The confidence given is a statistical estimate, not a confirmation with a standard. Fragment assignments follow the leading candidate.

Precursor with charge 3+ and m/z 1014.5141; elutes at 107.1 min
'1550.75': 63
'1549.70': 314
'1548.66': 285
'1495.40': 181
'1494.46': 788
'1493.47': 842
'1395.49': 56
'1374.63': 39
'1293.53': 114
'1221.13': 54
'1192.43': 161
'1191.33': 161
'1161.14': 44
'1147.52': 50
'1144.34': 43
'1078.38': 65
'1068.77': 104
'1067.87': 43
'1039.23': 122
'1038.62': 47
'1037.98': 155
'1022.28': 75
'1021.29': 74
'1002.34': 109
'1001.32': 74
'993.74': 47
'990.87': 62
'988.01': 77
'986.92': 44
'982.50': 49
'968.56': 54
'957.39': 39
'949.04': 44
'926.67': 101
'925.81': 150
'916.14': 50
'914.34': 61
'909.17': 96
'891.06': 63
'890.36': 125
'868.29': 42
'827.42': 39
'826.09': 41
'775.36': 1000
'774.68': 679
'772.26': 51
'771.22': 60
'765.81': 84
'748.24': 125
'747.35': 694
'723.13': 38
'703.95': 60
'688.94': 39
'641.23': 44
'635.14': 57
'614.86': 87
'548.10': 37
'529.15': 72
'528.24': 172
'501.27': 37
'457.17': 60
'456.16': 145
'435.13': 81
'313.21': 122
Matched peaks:
y4	456.16
y7 +GEE	771.22
y15	1493.47
y15^2	747.35
y16^2 +K(+229.16)	925.81
y17^2 +L	982.50
b4	435.13
b5 +L	548.10
b6 +S	635.14
b9 +SWL	1021.29
b10 +G	1078.38
b11 +L	1191.33
b12 +K(+229.16)	1548.66
b12^2	775.36
b23^2	1293.53
y13-H2O^2	641.23
b8-H2O	890.36
b12-H2O^2	765.81
y18-NH3^2 or y18-H2O^2	1002.34
y4+i	457.17
y15+i	1494.46
b12+i	1549.70
Candidate: (+42.01)-MFGGLSSWLGLK(+229.16)PPEGAAAEGEEPPSR
Confidence: probable, 90%
Mods: acetylation on the N-terminus and a TMT 6/10/11-plex tag on K12
Chemical formula: C133[13C]4H210N33[15N]O42S
Calculated monoisotopic mass: 3040.5167 Da
Error: +1.2 ppm
Share of listed intensity explained: 59%
Bonds covered: 9 of 26
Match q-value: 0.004
Source protein: Synapse-associated protein 1 (Syap1, Q9D5V6)
Protein positions: 1-27
Order not fixed by the main ion series: M1-G4, S7-L9, P13-E20, G21-E23, P24-R27

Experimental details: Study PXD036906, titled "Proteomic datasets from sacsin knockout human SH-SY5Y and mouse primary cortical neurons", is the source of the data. Organism: Mus musculus. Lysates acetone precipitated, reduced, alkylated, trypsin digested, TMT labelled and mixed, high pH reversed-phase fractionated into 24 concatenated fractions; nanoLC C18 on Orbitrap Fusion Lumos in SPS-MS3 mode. The protein sample was treated with trypsin for digestion. The spectra were recorded with CID fragmentation. Fragment tolerance: 0.5 m/z.